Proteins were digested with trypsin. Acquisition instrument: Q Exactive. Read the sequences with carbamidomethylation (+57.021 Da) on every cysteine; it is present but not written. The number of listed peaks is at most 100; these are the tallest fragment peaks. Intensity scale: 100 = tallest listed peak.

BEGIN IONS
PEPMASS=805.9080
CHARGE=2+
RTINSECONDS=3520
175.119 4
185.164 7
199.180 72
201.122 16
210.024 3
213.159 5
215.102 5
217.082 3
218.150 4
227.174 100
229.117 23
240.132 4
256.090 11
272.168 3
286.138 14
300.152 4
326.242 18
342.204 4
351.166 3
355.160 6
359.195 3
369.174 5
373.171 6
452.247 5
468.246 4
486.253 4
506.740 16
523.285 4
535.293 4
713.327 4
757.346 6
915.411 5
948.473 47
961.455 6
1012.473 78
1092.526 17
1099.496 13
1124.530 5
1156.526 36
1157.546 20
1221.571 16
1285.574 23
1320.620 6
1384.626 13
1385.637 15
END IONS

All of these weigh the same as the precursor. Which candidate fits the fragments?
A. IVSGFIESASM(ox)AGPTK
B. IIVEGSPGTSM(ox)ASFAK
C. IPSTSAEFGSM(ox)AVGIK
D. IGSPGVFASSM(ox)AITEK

B.

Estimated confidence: near certain
Fragment ions: 185.164 -> int. IV-CO, 199.180 -> a2, 201.122 -> y2-NH3, 213.159 -> int. IV, 218.150 -> y2, 227.174 -> b2, 229.117 -> int. VE, 286.138 -> int. VEG, 326.242 -> b3, 342.204 -> int. IVE, 373.171 -> int. VEGS, 452.247 -> y4, 506.740 -> y10(2+), 523.285 -> y5, 757.346 -> y7, 915.411 -> y9, 948.473 -> y10-CH4SO, 1012.473 -> y10, 1092.526 -> y12-CH4SO, 1099.496 -> y11, 1156.526 -> y12, 1221.571 -> y13-CH4SO, 1285.574 -> y13, 1384.626 -> y14, 1385.637 -> y14 iso1